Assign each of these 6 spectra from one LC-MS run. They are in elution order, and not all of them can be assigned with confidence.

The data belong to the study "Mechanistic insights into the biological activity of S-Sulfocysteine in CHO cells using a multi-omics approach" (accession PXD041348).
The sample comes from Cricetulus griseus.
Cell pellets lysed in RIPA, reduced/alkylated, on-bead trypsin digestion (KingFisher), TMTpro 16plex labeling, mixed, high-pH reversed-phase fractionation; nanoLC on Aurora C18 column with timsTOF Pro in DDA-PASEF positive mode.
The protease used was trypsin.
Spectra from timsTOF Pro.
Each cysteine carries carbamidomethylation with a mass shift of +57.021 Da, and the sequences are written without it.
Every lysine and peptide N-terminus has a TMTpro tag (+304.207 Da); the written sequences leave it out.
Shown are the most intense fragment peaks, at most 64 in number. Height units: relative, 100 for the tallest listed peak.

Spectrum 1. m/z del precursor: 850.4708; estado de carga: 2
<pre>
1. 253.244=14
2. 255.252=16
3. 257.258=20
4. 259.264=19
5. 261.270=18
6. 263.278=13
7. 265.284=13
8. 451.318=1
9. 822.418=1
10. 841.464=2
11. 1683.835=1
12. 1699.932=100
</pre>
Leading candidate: GTTEEQVEAK, 60%
Interpreted peaks: 1699.932 [prec] | 841.464 [prec-H2O^2] | 451.318 [y1] | 822.418 [b5]

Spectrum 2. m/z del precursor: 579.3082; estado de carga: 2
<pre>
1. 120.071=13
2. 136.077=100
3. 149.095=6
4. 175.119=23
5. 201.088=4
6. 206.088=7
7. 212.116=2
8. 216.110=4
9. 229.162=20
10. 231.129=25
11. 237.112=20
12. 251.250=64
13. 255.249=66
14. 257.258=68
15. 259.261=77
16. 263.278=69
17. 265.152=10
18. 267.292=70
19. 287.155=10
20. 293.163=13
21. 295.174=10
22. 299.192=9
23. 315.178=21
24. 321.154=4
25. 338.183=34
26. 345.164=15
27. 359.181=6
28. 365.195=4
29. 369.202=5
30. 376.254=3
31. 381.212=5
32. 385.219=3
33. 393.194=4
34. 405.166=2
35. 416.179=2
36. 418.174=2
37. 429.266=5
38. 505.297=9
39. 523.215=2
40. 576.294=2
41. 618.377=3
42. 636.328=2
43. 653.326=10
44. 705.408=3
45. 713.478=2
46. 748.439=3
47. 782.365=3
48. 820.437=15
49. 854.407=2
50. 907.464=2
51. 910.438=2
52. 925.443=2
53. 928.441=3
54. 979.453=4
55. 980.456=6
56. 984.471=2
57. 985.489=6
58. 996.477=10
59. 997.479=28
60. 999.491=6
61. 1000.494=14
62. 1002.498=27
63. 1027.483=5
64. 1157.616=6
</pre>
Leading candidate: AELSDYR, 70%
Interpreted peaks: 136.077 [imm. Y] | 338.183 [y2] | 175.119 [y1] | 820.437 [b5] | 653.326 [y5] | 505.297 [b2] | 1157.616 [prec] | 321.154 [y2-NH3] | 376.254 [b1] | 782.365 [y6] | 618.377 [b3] | 705.408 [b4] | 523.215 [y4-NH3]

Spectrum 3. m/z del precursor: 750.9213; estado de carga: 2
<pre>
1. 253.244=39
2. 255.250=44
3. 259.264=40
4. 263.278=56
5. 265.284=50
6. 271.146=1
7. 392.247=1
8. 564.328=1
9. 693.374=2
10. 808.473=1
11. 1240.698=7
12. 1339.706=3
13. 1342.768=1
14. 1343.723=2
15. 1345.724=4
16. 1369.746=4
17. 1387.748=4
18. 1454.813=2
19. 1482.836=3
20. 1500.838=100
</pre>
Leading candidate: STAEKDEL, 90%
Monoisotopic mass: 1499.8328 Da; Termini: one end was not made by the enzyme
Interpreted peaks: 1500.838 [prec] | 1240.698 [b6] | 1369.746 [b7] | 693.374 [b4] | 564.328 [b3] | 392.247 [b1] | 808.473 [y4]

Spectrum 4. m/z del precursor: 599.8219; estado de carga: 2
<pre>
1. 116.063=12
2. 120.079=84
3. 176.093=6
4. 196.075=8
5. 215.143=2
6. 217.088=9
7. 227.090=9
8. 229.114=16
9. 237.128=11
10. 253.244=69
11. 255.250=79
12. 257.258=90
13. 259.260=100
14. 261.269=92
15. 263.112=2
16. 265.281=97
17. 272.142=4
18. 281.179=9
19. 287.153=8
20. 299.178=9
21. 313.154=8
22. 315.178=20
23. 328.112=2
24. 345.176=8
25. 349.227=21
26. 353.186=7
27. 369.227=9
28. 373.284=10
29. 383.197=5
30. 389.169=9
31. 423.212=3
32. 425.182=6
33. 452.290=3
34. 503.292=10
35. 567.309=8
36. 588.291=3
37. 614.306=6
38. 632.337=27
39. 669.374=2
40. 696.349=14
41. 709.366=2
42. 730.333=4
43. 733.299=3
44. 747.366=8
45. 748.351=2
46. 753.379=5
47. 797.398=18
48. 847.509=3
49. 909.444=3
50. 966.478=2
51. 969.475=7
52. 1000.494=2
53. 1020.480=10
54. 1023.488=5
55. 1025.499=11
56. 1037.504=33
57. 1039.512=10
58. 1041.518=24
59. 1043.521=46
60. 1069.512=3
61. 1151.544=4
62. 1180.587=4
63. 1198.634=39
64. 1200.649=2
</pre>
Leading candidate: FDETINR, 30%
Interpreted peaks: 120.079 [imm. F] | 1198.634 [prec] | 632.337 [y5] | 797.398 [b4] | 696.349 [b3] | 503.292 [y4] | 567.309 [b2] | 747.366 [y6] | 730.333 [y6-NH3] | 452.290 [b1]

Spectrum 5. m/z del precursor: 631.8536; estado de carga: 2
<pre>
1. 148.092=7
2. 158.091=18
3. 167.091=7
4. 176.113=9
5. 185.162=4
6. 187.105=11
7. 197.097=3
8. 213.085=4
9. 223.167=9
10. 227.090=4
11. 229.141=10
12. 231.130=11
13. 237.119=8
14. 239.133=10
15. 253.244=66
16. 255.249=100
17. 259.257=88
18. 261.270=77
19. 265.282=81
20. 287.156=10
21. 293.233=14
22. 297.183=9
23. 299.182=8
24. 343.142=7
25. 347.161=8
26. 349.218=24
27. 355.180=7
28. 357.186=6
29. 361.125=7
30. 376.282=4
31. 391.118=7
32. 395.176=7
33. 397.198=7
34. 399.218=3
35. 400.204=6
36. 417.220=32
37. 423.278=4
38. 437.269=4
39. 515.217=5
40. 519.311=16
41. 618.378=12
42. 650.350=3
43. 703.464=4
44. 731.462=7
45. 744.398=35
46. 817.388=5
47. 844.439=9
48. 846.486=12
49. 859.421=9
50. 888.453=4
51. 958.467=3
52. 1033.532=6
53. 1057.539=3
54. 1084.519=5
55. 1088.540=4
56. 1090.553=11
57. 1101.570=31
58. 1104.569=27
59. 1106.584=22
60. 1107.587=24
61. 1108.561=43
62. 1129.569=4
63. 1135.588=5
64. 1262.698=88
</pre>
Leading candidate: VDVIDQNR, 65%
Interpreted peaks: 1262.698 [prec] | 744.398 [y6] | 417.220 [y3] | 158.091 [y1-NH3] | 519.311 [b2] | 846.486 [b5] | 618.378 [b3] | 859.421 [y7] | 731.462 [b4] | 515.217 [y4-NH3] | 703.464 [a4]

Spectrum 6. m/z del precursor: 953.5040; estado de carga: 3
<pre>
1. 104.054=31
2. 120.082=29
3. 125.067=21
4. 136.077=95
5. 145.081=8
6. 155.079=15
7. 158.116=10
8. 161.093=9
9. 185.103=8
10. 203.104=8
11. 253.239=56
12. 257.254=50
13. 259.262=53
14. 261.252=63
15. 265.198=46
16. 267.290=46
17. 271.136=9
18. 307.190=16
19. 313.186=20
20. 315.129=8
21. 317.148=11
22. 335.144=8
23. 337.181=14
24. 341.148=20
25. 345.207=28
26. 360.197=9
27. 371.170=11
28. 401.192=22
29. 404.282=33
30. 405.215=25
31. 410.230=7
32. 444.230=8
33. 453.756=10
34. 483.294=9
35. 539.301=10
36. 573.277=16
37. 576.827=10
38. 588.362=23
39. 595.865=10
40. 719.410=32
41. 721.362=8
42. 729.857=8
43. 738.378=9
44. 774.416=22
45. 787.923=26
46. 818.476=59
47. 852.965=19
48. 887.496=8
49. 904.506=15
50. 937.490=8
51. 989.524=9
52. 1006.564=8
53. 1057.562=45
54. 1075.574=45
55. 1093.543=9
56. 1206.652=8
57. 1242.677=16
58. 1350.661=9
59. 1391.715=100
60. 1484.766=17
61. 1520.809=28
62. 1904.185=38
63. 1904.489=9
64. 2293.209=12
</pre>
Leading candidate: VPSMVSTSLNAEALQYLQGYLQAA, 90%
Monoisotopic mass: 2857.4856 Da; Termini: one end was not made by the enzyme
Interpreted peaks: 136.077 [imm. Y] | 818.476 [b5] | 1075.574 [b8-H2O] | 404.282 [b1] | 719.410 [b4] | 104.054 [imm. M] | 1520.809 [b12] | 405.215 [int(LQY)] | 588.362 [b3] | 313.186 [int(ALQ)] | 161.093 [y2] | 887.496 [b6-H2O] | 1006.564 [b7] | 1206.652 [b9] | 315.129 [int(NAE)]